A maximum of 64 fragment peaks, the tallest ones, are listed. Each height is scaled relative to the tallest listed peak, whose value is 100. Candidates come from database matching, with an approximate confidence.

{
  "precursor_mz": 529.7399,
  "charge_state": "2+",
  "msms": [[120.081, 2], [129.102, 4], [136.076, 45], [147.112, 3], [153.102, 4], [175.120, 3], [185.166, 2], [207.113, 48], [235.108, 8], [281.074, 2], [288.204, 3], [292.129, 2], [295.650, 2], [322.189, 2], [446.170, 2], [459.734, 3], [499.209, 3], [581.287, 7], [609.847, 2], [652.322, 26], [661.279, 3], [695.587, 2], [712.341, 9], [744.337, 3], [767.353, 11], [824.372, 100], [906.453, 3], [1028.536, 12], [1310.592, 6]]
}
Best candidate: AYGDAMQFR
Confidence: almost certain
Modified residues: none
Elemental formula: C46H67N13O14S
Monoisotopic mass: 1057.4651 Da
Mass error: +0.1 ppm
Explained intensity: 80%
Fragment matches:
175.120 → y1
322.189 → y2
581.287 → y4
652.322 → y5
767.353 → y6
824.372 → y7
235.108 → b2
292.129 → b3
207.113 → a2
446.170 → internal DAMQ
120.081 → Imm-F
136.076 → Imm-Y

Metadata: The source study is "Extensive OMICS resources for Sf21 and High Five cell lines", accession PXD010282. Organisms in this study: Spodoptera frugiperda and Trichoplusia ni. For digestion, trypsin was used. Charge deconvolution was applied to those fragments whose charge was readable.